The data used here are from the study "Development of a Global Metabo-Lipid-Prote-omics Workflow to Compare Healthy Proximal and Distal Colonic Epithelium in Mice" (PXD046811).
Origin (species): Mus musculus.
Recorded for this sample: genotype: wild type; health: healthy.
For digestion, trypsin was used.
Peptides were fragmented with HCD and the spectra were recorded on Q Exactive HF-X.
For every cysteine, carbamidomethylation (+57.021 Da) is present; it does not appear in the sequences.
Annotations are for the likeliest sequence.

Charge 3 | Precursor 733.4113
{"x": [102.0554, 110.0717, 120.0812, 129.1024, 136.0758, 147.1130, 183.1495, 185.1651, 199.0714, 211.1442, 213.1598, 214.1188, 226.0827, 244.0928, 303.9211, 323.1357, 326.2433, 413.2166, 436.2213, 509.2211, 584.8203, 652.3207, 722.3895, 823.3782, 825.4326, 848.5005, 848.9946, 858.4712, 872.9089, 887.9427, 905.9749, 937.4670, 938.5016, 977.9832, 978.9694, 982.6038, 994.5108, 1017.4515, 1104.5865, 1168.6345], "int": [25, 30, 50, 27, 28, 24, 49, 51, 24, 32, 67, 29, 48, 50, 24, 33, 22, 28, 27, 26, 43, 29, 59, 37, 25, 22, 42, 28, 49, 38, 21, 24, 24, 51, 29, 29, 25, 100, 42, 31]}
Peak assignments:
| m/z | ion |
|---|---|
| 102.06 | imm E |
| 110.07 | imm H |
| 183.15 | a2 |
| 211.14 | b2 |
| 905.97 | b16-17^2 |
Proposed sequence: IPEHDLDPNVTIILKEPVR
Match probability: 45%
Competing matches: AGLGPTFPLHRLVWANRHR (confidence 10%)
Another sequence also explains some of the peaks.